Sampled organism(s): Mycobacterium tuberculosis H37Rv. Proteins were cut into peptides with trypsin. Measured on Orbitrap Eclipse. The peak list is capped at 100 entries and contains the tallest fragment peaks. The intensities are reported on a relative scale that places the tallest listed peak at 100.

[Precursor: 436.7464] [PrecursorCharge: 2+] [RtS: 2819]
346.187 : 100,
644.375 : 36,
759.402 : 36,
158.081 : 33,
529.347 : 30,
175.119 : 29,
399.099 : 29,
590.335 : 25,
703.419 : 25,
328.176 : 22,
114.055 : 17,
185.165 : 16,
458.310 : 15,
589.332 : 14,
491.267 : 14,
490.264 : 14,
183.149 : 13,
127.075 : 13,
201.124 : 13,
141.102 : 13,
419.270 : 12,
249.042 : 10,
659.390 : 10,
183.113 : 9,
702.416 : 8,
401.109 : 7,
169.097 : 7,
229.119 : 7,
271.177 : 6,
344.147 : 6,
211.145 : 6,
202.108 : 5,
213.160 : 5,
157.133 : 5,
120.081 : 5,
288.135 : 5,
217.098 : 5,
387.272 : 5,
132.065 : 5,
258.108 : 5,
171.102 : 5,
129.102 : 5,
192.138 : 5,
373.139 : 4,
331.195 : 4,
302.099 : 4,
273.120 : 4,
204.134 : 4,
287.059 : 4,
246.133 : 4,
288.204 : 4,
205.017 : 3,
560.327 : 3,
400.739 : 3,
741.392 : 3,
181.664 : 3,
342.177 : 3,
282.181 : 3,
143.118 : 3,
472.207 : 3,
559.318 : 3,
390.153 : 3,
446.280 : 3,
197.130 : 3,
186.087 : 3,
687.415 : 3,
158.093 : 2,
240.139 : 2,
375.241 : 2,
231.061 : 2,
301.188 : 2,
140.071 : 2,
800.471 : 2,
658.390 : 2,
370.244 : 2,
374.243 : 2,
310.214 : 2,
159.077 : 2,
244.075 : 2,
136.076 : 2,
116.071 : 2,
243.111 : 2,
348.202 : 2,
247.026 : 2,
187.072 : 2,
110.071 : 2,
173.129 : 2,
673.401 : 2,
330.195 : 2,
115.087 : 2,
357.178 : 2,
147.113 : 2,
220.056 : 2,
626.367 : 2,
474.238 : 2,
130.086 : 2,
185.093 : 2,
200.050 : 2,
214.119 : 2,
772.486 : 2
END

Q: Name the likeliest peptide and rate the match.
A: LDDAAVIR [almost certain, 99%]

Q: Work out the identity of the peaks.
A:
y1-NH3 158.09
y1 175.12
a2 201.12
b2 229.12
int(DAA) 258.11
y2-NH3 271.18
y2 288.20
int(DDA) 302.10
b3 344.15
int(DAAV) 357.18
y3-NH3 370.24
int(DDAA) 373.14
y3 387.27
y4 458.31
y5 529.35
y6-H2O 626.37
y6 644.38
y7-H2O 741.39
y7 759.40
Probable co-eluting peptide: APLVTVDR (2+, m/z 435.76): b2 169.10, b3 282.18, y4 490.26, y5 589.33, y6 702.42